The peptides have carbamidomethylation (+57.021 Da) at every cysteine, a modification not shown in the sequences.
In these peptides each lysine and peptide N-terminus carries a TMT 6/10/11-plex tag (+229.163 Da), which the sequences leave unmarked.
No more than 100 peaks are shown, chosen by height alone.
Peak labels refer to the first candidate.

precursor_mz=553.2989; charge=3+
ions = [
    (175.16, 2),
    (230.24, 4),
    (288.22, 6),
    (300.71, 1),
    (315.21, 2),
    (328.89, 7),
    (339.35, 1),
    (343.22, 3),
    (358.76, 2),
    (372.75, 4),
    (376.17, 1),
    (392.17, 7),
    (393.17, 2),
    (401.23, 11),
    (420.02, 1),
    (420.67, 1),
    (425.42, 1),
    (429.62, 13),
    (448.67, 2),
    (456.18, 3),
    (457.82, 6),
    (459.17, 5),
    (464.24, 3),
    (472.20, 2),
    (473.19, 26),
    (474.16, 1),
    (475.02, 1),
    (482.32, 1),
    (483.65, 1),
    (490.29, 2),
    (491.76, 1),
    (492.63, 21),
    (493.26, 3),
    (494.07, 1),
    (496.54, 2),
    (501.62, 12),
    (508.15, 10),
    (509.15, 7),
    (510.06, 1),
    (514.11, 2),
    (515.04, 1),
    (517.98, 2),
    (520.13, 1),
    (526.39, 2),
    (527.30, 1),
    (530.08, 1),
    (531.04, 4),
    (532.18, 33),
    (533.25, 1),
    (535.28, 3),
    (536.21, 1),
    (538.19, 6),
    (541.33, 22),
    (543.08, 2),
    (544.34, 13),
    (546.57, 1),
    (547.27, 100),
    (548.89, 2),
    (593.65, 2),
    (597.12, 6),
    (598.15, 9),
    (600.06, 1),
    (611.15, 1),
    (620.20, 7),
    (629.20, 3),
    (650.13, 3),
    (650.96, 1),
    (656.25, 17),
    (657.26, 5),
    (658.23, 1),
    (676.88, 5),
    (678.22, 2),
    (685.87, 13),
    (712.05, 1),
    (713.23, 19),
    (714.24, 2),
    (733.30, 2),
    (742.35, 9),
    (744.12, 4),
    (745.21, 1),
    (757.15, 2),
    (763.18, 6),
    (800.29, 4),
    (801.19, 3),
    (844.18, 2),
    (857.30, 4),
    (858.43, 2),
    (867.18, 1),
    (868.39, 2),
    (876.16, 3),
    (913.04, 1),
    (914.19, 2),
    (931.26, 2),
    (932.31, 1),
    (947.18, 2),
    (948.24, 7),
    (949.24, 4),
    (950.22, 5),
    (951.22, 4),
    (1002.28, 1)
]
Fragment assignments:
ion	m/z
y1	175.16
y2	288.22
y6	656.25
y7	713.23
y8	800.29
y9	857.30
y10 2+	457.82
b11 2+	473.19
b16 2+	685.87
b17 2+	742.35
y3 or b9 2+	401.23
b10 2+ or y9 2+	429.62
b12 2+ or y11 2+	501.62
b13-H2O 2+ or y5-H2O	541.33
precursor-H2O 3+	547.27
y7 M+1	714.24
Sequences that fit:
- AGGGAGGSGGSGPSAILR [very strong]
Elemental formula: C65[13C]4H117N22[15N]O24
Calculated monoisotopic mass: 1656.8746 Da
Error: +0.1 ppm
Share of listed intensity explained: 49%
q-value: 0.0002
Protein's organism: Mus musculus
Measured neutral mass: 1656.875 Da
Order taken from the database: A1-S8, P13-I16

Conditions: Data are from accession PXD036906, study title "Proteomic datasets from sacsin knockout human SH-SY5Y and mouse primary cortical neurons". The material is from Mus musculus. Digest: trypsin. Precursors were fragmented using CID. Expect fragment mass errors of up to 0.5 m/z.